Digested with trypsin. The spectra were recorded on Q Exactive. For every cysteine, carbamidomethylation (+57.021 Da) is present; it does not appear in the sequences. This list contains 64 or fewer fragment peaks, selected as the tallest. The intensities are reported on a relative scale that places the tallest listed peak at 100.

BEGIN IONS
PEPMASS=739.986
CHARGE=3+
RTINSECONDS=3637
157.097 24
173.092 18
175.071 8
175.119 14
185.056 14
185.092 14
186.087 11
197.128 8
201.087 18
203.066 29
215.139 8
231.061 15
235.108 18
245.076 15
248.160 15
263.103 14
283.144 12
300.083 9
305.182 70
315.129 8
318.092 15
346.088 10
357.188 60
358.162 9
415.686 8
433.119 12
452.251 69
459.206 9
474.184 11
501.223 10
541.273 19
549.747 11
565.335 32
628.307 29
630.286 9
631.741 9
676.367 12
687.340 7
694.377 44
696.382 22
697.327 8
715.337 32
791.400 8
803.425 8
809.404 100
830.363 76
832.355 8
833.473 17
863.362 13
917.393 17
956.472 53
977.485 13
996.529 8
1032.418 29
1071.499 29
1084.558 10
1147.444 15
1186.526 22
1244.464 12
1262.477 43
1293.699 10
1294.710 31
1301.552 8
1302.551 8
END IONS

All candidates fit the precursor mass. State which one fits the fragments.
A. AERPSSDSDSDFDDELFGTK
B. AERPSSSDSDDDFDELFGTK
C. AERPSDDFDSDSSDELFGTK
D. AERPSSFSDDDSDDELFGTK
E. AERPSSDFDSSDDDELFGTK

B, namely AERPSSSDSDDDFDELFGTK. b and y ion matches: 16 for A, 23 for B, 10 for C, 10 for D and 10 for E.

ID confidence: 99%
Fragment ions:
157.097 → int PS-CO
173.092 → a2
175.071 → int SS
185.056 → int SD-H2O
185.092 → int PS
201.087 → b2
203.066 → int SD
231.061 → int DD
235.108 → int DF-CO
245.076 → int DE
248.160 → y2
263.103 → int DF
300.083 → int DSD-H2O
305.182 → y3
318.092 → int DSD
346.088 → int DDD
357.188 → b3
358.162 → int DEL
415.686 → b8^2
433.119 → int DSDD
452.251 → y4
459.206 → b9^2
474.184 → int PSSSD
541.273 → b5
565.335 → y5
628.307 → b6
631.741 → b12^2
676.367 → y6-H2O
687.340 → a7
694.377 → y6
697.327 → b7-H2O
715.337 → b7
791.400 → y7-H2O
809.404 → y7
830.363 → b8
917.393 → b9
956.472 → y8
1032.418 → b10
1071.499 → y9
1147.444 → b11
1186.526 → y10
1244.464 → b12-H2O
1262.477 → b12
1301.552 → y11
1302.551 → y11+i